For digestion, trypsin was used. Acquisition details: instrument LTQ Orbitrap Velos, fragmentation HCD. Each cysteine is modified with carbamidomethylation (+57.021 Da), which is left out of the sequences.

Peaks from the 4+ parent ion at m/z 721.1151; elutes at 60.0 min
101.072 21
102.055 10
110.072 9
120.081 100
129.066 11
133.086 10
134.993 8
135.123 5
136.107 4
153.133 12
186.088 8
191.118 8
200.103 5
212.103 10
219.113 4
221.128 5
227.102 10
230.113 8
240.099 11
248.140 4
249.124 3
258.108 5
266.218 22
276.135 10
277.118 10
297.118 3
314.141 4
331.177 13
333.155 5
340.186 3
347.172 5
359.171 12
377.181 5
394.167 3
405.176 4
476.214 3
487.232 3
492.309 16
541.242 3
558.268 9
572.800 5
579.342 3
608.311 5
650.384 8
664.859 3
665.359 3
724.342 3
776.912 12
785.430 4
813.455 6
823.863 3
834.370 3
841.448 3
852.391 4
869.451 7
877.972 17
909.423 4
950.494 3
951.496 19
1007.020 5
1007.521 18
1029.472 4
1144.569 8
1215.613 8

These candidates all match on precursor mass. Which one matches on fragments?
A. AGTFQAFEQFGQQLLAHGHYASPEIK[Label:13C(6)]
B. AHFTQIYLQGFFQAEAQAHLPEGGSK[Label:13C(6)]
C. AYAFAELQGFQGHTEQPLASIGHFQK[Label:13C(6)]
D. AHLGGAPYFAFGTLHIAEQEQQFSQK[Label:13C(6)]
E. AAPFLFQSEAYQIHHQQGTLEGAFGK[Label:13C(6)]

A (AGTFQAFEQFGQQLLAHGHYASPEIK[Label:13C(6)]). Ion types: b and y; matched: 20 for A, 1 for B, 1 for C, 1 for D and 1 for E.

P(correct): 99%
Interpreted peaks: 101.072: a2 | 102.055: Imm-E | 110.072: Imm-H | 120.081: Imm-F | 129.066: b2 | 135.123: y1-H2O | 136.107: y1-NH3 | 153.133: y1 | 186.088: GQ internal | 191.118: AF-CO internal | 200.103: QA internal | 212.103: b3-H2O | 219.113: AF internal | 221.128: TF-CO internal | 227.102: PE internal | 230.113: b3 | 240.099: EQ-H2O internal | 248.140: FQ-CO internal | 249.124: TF internal | 258.108: EQ internal | 266.218: y2 | 276.135: FQ internal | 277.118: FE internal | 333.155: QFG internal | 340.186: PEI internal | 347.172: FQA internal | 359.171: b4-H2O | 377.181: b4 | 405.176: FEQ internal | 476.214: QAFE internal | 487.232: b5-H2O | 492.309: y4 | 558.268: b6-H2O | 572.800: y10(2+) | 579.342: y5 | 608.311: y11(2+) | 650.384: y6 | 664.859: y12(2+) | 665.359: y12(2+) M+1 | 776.912: y14-NH3(2+) | 785.430: y14(2+) | 813.455: y7 | 834.370: b8-H2O | 852.391: b8 | 869.451: y16-NH3(2+) | 877.972: y16(2+) | 950.494: y8 | 951.496: y17(2+) | 1007.020: y18-NH3(2+) | 1007.521: y9 | 1144.569: y10 | 1215.613: y11